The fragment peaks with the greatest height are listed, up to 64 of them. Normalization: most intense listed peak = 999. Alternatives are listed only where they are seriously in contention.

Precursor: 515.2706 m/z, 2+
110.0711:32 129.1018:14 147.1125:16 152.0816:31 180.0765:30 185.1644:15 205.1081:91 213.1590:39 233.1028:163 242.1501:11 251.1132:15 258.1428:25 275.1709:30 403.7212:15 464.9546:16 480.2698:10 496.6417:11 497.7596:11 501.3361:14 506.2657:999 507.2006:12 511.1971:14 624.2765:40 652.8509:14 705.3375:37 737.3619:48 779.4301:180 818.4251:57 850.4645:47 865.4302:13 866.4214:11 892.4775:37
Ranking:
1. (+42.01)-HAYDLIQK (0.99)
Calculated mass: 1028.5291 Da | Error: -2.4 ppm | Bond coverage: 5 of 7 | Stretches of unproven order: Y3-D4
Peak labels:
110.0711 32 Imm-H
129.1018 14 y1-H2O
147.1125 16 y1
152.0816 31 a1
180.0765 30 b1
185.1644 15 unknown
205.1081 91 unknown
213.1590 39 unknown
233.1028 163 b2-H2O
242.1501 11 internal-IQ
251.1132 15 b2
258.1428 25 y2-NH3
275.1709 30 y2
403.7212 15 unknown
464.9546 16 unknown
480.2698 10 unknown
496.6417 11 unknown
497.7596 11 unknown
501.3361 14 y4
506.2657 999 p-H2O++
507.2006 12 unknown
511.1971 14 b4-H2O
624.2765 40 b5-H2O
652.8509 14 unknown
705.3375 37 unknown
737.3619 48 b6-H2O
779.4301 180 y6
818.4251 57 unknown
850.4645 47 y7
865.4302 13 unknown
866.4214 11 unknown
892.4775 37 unknown

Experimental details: This one is from Homo sapiens. The protein sample was treated with trypsin for digestion. How were the ions fragmented? By HCD.